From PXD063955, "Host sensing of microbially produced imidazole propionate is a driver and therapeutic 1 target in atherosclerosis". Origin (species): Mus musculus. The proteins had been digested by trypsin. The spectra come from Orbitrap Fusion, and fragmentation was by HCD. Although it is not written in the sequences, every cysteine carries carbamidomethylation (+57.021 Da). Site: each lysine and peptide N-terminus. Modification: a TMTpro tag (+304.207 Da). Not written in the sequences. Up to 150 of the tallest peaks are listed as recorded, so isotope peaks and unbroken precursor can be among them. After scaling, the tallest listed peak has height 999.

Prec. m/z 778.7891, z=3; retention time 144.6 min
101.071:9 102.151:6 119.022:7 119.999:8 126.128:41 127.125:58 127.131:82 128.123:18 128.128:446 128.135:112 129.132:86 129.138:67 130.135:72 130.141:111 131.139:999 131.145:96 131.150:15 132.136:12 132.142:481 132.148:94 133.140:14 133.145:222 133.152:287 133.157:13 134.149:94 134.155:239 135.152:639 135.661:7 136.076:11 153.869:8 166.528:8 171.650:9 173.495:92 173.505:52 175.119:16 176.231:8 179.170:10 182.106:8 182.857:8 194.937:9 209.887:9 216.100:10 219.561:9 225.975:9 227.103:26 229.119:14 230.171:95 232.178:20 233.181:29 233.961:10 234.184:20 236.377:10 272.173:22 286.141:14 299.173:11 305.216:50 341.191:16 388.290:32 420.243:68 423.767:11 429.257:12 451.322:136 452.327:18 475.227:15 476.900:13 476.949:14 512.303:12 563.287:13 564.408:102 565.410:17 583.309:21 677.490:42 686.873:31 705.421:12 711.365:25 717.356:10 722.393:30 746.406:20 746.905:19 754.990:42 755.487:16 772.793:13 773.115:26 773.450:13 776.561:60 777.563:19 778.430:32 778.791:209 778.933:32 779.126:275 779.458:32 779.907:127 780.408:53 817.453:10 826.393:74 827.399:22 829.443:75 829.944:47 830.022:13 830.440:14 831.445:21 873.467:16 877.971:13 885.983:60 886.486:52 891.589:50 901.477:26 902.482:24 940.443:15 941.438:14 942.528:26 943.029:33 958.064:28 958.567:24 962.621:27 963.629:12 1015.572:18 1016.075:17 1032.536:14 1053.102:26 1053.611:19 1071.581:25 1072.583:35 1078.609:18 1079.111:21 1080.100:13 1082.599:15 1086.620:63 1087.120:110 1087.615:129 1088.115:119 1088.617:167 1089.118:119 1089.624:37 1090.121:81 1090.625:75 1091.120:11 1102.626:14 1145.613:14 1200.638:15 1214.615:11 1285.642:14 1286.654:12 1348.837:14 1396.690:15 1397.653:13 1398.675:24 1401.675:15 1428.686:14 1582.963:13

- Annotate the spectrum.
  451.322: y1 +K, 564.408: y2 +L, 677.490: y3 +I, 776.561: y4 +V, 891.589: y5 +D, 962.621: y6 +A, 754.990: y8++ +NK, 958.064: y11++ +YQD, 420.243: b1 +D, 583.309: b2 +Y, 711.365: b3 +Q, 826.393: b4 +D, 940.443: b5 +N, 686.873: b6++ +K, 722.393: b7++ +A, 829.443: b9++ +DV, 885.983: b10++ +I, 942.528: b11++ +L, 772.793: p-H2O+++, 773.115: p-NH3+++, 778.791: p+++, 286.141: ADV internal, 101.071: immonium Q, 136.076: immonium Y, 305.216: cleaved tag, 126.128: tag reporter, 127.125: tag reporter, 127.131: tag reporter, 128.123: tag reporter, 128.128: tag reporter, 128.135: tag reporter, 129.132: tag reporter, 129.138: tag reporter, 130.135: tag reporter, 130.141: tag reporter, 131.139: tag reporter, 131.145: tag reporter, 131.150: tag reporter, 132.136: tag reporter, 132.142: tag reporter, 132.148: tag reporter, 133.140: tag reporter, 133.145: tag reporter, 133.152: tag reporter, 133.157: tag reporter, 134.149: tag reporter, 134.155: tag reporter, 135.152: tag reporter, 452.327: y1 isotope, 565.410: y2 isotope, 755.487: y8++ isotope, 773.450: p-NH3+++ isotope, 777.563: y4 isotope, 779.126: p+++ isotope, 779.458: p+++ 2nd isotope, 827.399: b4 isotope, 829.944: b9++ isotope, 830.440: b9++ 2nd isotope, 886.486: b10++ isotope, 941.438: b5 isotope, 943.029: b11++ isotope, 958.567: y11++ isotope, 963.629: y6 isotope

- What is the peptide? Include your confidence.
  DYQDNKADVILK
Certainty: confident

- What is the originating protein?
  Eukaryotic translation initiation factor 1A, X-chromosomal (Eif1ax, Q8BMJ3), residues 83 to 94; it is shared, with other genes numbering 12.

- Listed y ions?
  y1, y2, y3, y4, y5, y6, y8 and y11.